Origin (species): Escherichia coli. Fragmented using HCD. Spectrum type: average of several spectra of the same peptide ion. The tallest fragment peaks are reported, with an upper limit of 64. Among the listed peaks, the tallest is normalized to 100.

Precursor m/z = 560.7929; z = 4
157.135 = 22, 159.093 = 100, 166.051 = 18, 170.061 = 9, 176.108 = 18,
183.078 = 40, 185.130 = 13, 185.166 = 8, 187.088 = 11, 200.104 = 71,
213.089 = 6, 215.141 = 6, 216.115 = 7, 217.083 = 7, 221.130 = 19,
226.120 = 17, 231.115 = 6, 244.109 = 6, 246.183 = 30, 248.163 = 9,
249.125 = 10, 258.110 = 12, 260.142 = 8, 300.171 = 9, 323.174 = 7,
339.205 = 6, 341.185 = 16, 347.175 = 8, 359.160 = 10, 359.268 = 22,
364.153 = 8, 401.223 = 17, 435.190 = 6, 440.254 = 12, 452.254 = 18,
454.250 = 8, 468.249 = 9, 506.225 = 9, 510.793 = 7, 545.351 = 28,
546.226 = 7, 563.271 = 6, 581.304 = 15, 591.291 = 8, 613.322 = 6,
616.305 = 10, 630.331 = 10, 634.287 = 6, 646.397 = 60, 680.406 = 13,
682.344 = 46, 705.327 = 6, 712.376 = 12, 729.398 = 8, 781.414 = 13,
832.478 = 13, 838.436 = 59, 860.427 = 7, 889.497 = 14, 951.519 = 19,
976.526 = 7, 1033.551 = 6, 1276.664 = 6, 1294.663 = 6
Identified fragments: y2+ at 246.183 | y3+ at 359.268 | y4+ at 545.351 | y5+ at 646.397 | y6+ at 832.478 | y7+ at 889.497 | y8+ at 976.526 | y9+ at 1033.551 | y11+ at 1294.663 | b2+ at 200.104 | b3+ at 347.175 | b6+ at 634.287 | b7+ at 705.327 | y11-H2O+ at 1276.664 | b2-NH3+ at 183.078 | b5-NH3+ at 546.226 | int AI-CO at 157.135 | int AI at 185.130 | int GW-CO at 216.115 | int TD at 217.083 | int FT-CO at 221.130 | int FT-H2O at 231.115 | int GW at 244.109 | int FT at 249.125 | int DAA at 258.110 | int WL at 300.171 | int TDAA at 359.160 | int FTD at 364.153 | int TWL at 401.223 | int FTDA at 435.190 | immonium W at 159.093
Top candidate: AQFTDAAIKNFGSGWTWLVK
Certainty: 99%
Elemental formula: C106H154N26O28 | Theoretical neutral mass: 2239.1426 Da | Explained intensity: 57% | Protein's organism: Escherichia coli | Residues the ladder does not order: A1-Q2, T4-A6, I8-K9, N10-F11, V19-K20